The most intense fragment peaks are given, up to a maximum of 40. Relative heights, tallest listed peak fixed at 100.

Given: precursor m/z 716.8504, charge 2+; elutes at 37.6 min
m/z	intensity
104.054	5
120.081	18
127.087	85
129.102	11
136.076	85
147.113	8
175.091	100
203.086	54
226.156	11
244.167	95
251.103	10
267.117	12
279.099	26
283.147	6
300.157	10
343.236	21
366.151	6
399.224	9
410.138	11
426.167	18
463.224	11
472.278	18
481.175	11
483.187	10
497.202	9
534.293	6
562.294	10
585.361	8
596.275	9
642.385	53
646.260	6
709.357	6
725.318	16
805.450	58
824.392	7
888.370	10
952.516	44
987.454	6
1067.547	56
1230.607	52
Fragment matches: 147.113 [y1]; 244.167 [y2]; 343.236 [y3]; 472.278 [y4]; 585.361 [y5]; 642.385 [y6]; 805.450 [y7]; 952.516 [y8]; 1067.547 [y9]; 1230.607 [y10]; 203.086 [b2]; 366.151 [b3]; 481.175 [b4]; 129.102 [y1-H2O]; 226.156 [y2-H2O]; 175.091 [a2]; 251.103 [internal YD-CO]; 279.099 [internal YD]; 300.157 [internal GIE]; 399.224 [internal GIEV]; 410.138 [internal MYD]; 426.167 [internal YDF]; 463.224 [internal YGIE]; 483.187 [internal DFYG]; 104.054 [imm M]; 120.081 [imm F]; 136.076 [imm Y]
Putative peptide: AMYDFYGIEVPK
Estimated probability: 0.99
Alternatives: none found
Modifications: none
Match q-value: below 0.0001
Organism: Nitratidesulfovibrio vulgaris
Measured neutral mass: 1431.686 Da
Residues the ladder does not order: A1-M2

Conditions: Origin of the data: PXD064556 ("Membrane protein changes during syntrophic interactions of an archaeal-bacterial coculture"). Species in the dataset: Nitratidesulfovibrio vulgaris str. Hildenborough and Methanococcus maripaludis S2. Sample details: material: whole cells; medium: CCMA medium, anaerobic, 37 °C; time: stationary phase. Digest: trypsin. Acquisition details: instrument Orbitrap Exploris 480, fragmentation HCD.